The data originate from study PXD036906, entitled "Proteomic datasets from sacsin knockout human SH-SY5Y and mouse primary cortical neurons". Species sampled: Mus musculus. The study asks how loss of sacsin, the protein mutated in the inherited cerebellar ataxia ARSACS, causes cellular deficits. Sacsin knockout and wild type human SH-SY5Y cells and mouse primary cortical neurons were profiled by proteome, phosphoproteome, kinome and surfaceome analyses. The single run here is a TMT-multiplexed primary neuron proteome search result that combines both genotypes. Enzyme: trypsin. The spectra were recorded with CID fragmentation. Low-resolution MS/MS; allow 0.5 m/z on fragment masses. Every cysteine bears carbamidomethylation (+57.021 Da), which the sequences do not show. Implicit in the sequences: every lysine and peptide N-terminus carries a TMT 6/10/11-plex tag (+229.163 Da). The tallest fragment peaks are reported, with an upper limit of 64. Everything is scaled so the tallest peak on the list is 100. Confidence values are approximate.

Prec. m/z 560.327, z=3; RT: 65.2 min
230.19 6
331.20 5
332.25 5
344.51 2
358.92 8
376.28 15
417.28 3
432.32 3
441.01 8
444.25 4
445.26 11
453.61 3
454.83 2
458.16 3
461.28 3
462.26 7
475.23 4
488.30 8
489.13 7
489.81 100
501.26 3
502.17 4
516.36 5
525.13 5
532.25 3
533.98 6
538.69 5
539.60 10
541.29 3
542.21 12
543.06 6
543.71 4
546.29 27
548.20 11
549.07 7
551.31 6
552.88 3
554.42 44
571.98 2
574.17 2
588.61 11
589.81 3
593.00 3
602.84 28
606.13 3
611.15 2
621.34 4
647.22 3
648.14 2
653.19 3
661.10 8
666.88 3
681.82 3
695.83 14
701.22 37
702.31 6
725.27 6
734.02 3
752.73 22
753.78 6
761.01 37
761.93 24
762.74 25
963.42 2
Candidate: EKFDLIWNR
Reliability: almost certain
Modifications: only the fixed ones
Formula: C73[13C]8H125N17[15N]2O19
Monoisotopic mass: 1677.9608 Da
Explained intensity: 47%
Backbone bonds with an ion: 7 of 8
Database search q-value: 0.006
Protein match: ATP synthase mitochondrial F1 complex assembly factor 1 (Atpaf1, Q811I0)
Position in protein: 178-186
Protein's organism: Mus musculus
Precursor neutral mass: 1677.959 Da
Order not shown by the fragments: F3-D4
Annotated peaks:
230.19 6 ?
331.20 5 ?
332.25 5 ?
344.51 2 ?
358.92 8 b1 or b2^2
376.28 15 ?
417.28 3 ?
432.32 3 ?
441.01 8 ?
444.25 4 ?
445.26 11 ?
453.61 3 ?
454.83 2 ?
458.16 3 ?
461.28 3 ?
462.26 7 ?
475.23 4 y3
488.30 8 ?
489.13 7 ?
489.81 100 b4^2
501.26 3 ?
502.17 4 ?
516.36 5 ?
525.13 5 ?
532.25 3 ?
533.98 6 ?
538.69 5 ?
539.60 10 ?
541.29 3 ?
542.21 12 ?
543.06 6 ?
543.71 4 ?
546.29 27 b5^2
548.20 11 ?
549.07 7 ?
551.31 6 ?
552.88 3 ?
554.42 44 precursor-H2O^3
571.98 2 ?
574.17 2 ?
588.61 11 ?
589.81 3 ?
593.00 3 ?
602.84 28 b6^2
606.13 3 ?
611.15 2 ?
621.34 4 ?
647.22 3 ?
648.14 2 ?
653.19 3 ?
661.10 8 y8^2
666.88 3 ?
681.82 3 ?
695.83 14 b7^2
701.22 37 y5
702.31 6 y5 iso1
725.27 6 ?
734.02 3 ?
752.73 22 b8^2
753.78 6 ?
761.01 37 ?
761.93 24 ?
762.74 25 ?
963.42 2 y7